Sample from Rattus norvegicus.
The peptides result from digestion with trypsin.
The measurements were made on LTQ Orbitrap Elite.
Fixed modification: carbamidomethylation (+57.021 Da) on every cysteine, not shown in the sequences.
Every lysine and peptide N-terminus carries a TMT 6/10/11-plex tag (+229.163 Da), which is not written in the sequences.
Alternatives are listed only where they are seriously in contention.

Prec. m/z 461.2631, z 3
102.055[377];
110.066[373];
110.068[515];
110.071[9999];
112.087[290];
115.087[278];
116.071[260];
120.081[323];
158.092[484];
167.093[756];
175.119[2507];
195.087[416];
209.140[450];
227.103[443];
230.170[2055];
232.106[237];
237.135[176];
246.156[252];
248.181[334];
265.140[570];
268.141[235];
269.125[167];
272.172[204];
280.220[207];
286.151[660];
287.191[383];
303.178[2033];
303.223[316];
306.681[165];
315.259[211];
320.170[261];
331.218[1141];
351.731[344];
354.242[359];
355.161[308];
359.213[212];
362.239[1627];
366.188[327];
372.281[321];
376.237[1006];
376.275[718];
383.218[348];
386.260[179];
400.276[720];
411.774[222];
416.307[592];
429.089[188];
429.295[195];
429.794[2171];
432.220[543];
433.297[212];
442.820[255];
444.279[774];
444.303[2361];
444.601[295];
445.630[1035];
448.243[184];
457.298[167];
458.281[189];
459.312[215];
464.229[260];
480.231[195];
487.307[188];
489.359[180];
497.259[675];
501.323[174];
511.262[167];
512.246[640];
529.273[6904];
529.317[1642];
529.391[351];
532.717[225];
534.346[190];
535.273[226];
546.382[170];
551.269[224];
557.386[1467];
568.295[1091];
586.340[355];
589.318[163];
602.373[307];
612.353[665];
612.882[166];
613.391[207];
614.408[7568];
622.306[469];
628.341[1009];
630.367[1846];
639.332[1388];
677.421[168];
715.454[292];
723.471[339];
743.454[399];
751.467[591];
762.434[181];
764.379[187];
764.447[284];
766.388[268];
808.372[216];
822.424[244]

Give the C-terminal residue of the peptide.
R, arginine.

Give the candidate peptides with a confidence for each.
GLETLAANHAR [near certain]

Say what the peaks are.
102.06: imm(E); 110.07: imm(H); 112.09: imm(R-NH3); 158.09: y_1-NH3; 175.12: y_1; 230.17: intact tag; 246.16: y_2; 287.19: b_1; 320.17: y_6^2; 366.19: y_3-NH3; 372.28: a_2; 383.22: y_3; 400.28: b_2; 480.23: y_4-NH3; 497.26: y_4; 501.32: a_3; 529.32: b_3; 551.27: y_5-NH3; 568.30: y_5; 602.37: a_4; 612.35: b_4-H2O; 622.31: y_6-NH3; 630.37: b_4; 639.33: y_6; 715.45: a_5; 743.45: b_5

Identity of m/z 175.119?
The annotation at m/z 175.119 is y_1, which stands for the last residue (R), charge 1+.